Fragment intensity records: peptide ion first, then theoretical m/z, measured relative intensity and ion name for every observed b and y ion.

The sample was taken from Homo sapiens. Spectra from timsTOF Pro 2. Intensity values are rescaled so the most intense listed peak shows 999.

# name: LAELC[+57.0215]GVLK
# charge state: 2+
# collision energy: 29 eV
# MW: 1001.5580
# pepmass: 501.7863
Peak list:
mz=260.197 int=561 <y2>
mz=314.171 int=999 <b3>
mz=416.287 int=739 <y4>
mz=576.317 int=890 <y5>
mz=689.401 int=370 <y6>
mz=743.376 int=329 <b7>
mz=818.444 int=753 <y7>
mz=889.481 int=807 <y8>
END

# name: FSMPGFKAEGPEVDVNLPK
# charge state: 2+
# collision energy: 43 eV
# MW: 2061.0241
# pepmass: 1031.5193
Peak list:
mz=244.166 int=796 <y2>
mz=357.250 int=185 <y3>
mz=366.148 int=240 <b3>
mz=471.293 int=759 <y4>
mz=520.222 int=814 <b5>
mz=570.361 int=759 <y5>
mz=667.291 int=185 <b6>
mz=784.456 int=426 <y7>
mz=866.423 int=814 <b8>
mz=995.466 int=999 <b9>
mz=1052.487 int=999 <b10>
mz=1067.573 int=759 <y10>
mz=1196.616 int=833 <y11>
mz=1267.653 int=537 <y12>
mz=1696.891 int=462 <y16>
END

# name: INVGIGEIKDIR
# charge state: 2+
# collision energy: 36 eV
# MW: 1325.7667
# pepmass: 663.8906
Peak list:
mz=228.134 int=371 <b2>
mz=288.203 int=277 <y2>
mz=327.203 int=455 <b3>
mz=384.224 int=523 <b4>
mz=403.230 int=256 <y3>
mz=531.325 int=52 <y4>
mz=644.409 int=434 <y5>
mz=683.372 int=125 <b7>
mz=773.452 int=125 <y6>
mz=830.473 int=999 <y7>
mz=943.557 int=387 <y8>
mz=1000.579 int=188 <y9>
mz=1039.578 int=241 <b10>
mz=1099.647 int=303 <y10>
mz=1152.662 int=162 <b11>
END

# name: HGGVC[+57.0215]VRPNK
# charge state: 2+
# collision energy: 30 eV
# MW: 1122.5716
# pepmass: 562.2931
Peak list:
mz=351.178 int=639 <b4>
mz=358.208 int=344 <y3>
mz=511.208 int=540 <b5>
mz=613.378 int=950 <y5>
mz=773.409 int=999 <y6>
mz=929.499 int=213 <y8>
mz=986.520 int=753 <y9>
END

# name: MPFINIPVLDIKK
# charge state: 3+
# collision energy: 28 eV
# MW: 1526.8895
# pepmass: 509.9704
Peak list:
mz=275.208 int=302 <y2>
mz=376.169 int=141 <b3>
mz=406.766 int=999 <y7(2+)>
mz=489.253 int=631 <b4>
mz=503.319 int=368 <y4>
mz=603.296 int=481 <b5>
mz=616.403 int=122 <y5>
mz=715.471 int=302 <y6>
mz=716.380 int=245 <b6>
mz=812.524 int=207 <y7>
mz=1039.651 int=462 <y9>
mz=1152.735 int=122 <y10>
END

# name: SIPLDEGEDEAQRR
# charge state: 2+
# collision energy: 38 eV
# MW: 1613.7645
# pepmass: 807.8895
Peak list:
mz=331.220 int=247 <y2>
mz=530.316 int=646 <y4>
mz=659.358 int=999 <y5>
mz=774.385 int=376 <y6>
mz=956.421 int=306 <b9>
mz=960.449 int=247 <y8>
END

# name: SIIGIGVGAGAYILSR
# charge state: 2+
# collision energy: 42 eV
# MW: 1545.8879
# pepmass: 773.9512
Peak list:
mz=201.123 int=539 <b2>
mz=314.207 int=482 <b3>
mz=371.229 int=678 <b4>
mz=488.319 int=299 <y4>
mz=541.334 int=115 <b6>
mz=640.403 int=115 <b7>
mz=722.420 int=276 <y6>
mz=779.441 int=999 <y7>
mz=850.478 int=138 <y8>
mz=907.500 int=368 <y9>
mz=1006.568 int=276 <y10>
mz=1063.589 int=723 <y11>
mz=1176.674 int=344 <y12>
mz=1233.695 int=539 <y13>
mz=1346.779 int=574 <y14>
END

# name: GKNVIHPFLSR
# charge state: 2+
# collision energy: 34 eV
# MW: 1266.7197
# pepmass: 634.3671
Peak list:
mz=300.167 int=490 <b3>
mz=375.235 int=418 <y3>
mz=399.235 int=999 <b4>
mz=522.303 int=572 <y4>
mz=619.356 int=636 <y5>
mz=649.378 int=91 <b6>
mz=756.415 int=209 <y6>
mz=869.499 int=209 <y7>
mz=1082.611 int=91 <y9>
END

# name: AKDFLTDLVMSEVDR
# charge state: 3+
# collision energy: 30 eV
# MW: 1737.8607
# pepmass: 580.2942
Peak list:
mz=315.166 int=807 <b3>
mz=389.214 int=500 <y3>
mz=518.257 int=640 <y4>
mz=575.319 int=615 <b5>
mz=605.289 int=999 <y5>
mz=736.329 int=819 <y6>
mz=791.393 int=410 <b7>
mz=835.398 int=512 <y7>
mz=904.477 int=359 <b8>
mz=1003.546 int=359 <b9>
END

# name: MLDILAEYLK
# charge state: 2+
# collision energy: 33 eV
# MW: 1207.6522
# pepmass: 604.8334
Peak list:
mz=260.197 int=303 <y2>
mz=360.159 int=696 <b3>
mz=423.260 int=932 <y3>
mz=473.243 int=584 <b4>
mz=552.303 int=236 <y4>
mz=623.340 int=651 <y5>
mz=736.424 int=348 <y6>
mz=849.508 int=528 <y7>
mz=964.535 int=999 <y8>
mz=1077.619 int=135 <y9>
END